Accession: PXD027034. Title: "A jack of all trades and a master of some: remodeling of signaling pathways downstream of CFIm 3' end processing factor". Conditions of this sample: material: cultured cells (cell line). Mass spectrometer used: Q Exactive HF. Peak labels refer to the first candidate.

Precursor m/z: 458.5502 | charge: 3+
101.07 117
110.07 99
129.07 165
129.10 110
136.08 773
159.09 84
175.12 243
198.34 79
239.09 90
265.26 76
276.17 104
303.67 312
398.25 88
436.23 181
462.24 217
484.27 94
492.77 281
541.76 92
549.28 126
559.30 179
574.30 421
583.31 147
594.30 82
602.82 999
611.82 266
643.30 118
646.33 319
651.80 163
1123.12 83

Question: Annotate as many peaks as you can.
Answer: 175.12: y1+; 276.17: y2+; 462.24: y3+; 549.28: y4+; 646.33: y5+; 541.76: y8++; 651.80: y10++; 129.07: b2+; 436.23: y7-H3PO4++; 492.77: y8-H3PO4++; 574.30: y9-H3PO4++; 602.82: y10-H3PO4++; 101.07: a2+; 136.08: imm. Y; 159.09: imm. W

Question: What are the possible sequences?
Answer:
* AGYLRS[Phospho]PSWTR (prob. 99%)

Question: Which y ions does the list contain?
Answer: y1, y2, y3, y4, y5, y8 and y10.

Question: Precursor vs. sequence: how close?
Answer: We calculate m/z 458.5502, so the error is -0.1 ppm.

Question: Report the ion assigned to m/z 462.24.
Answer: At m/z 462.24 the ion is y3+, which denotes the last 3 residues (WTR), charge 1+.

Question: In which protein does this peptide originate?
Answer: Dysbindin domain-containing protein 1 (DBNDD1, Q9H9R9), residues 114 to 124.